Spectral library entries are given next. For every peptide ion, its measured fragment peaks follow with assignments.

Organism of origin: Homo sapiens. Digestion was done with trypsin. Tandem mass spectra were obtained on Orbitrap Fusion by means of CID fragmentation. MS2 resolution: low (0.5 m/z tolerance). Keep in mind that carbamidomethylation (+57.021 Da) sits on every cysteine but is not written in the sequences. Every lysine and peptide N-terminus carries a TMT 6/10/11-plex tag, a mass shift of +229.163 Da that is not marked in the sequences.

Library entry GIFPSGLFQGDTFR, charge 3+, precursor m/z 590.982
276.15,17%|362.27,10% (y6(2+))|385.71,9%|423.25,17% (y3)
427.19,9%|435.88,35% (y7(2+))|442.41,11% (b7-H2O(2+))|451.36,46% (b7(2+))
492.20,7% (y8(2+))|502.24,9%|524.77,100% (b8(2+))|538.20,9% (y4)
547.29,26% (b3)|577.14,9%|579.20,23%|580.02,14%
581.64,15%|583.88,10%|585.06,88% (precursor-H2O(3+))|586.11,9%
595.28,80% (y5)|596.22,11% (y5+i)|603.67,10%|617.32,30% (b10(2+))
630.19,7%|641.82,7%|674.95,15% (b11(2+))|698.04,13%
706.18,10%|723.32,67% (y6)|724.32,12% (y6+i)|725.36,11%
788.46,34% (b6)|789.58,13% (b6+i)|799.18,8% (b13(2+))|870.36,48% (y7)
871.32,8% (y7+i)|901.63,76% (b7)|902.59,25% (b7+i)|1048.68,13% (b8)
Chance of being right: 0.99